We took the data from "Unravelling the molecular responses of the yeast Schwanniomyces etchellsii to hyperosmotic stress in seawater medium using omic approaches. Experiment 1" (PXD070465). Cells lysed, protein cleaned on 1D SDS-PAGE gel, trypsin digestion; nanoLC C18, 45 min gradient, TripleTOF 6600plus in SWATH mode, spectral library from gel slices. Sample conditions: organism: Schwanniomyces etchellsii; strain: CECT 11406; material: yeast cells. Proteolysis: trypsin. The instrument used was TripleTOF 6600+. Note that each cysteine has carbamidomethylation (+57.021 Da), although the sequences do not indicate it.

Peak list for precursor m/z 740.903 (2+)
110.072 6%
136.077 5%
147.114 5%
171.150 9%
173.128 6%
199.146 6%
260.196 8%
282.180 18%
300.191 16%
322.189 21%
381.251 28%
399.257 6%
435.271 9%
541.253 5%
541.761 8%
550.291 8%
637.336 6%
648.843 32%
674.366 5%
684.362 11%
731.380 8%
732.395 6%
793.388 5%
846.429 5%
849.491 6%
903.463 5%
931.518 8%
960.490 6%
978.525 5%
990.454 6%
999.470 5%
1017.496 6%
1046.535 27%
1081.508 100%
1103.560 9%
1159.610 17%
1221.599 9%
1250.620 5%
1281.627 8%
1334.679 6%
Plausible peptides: {"IAHLDSLVEAGDLK": 0.99}
Theoretical neutral mass: 1479.7933 Da
Bond coverage: 11 of 13
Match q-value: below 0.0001
Measured neutral mass: 1479.791 Da
Residues whose order the peaks leave open: A10-D12
Ions assigned: {"110.072": "imm H", "147.114": "y1", "260.196": "y2", "282.180": "SLV-H2O internal", "300.191": "SLV internal", "322.189": "b3", "435.271": "b4", "550.291": "b5", "637.336": "b6", "648.843": "y12^2+", "684.362": "y13^2+", "731.380": "y7", "732.395": "parent-NH3^2+", "849.491": "b8", "931.518": "y9", "978.525": "b9", "1046.535": "y10", "1159.610": "y11", "1221.599": "b12", "1334.679": "b13"}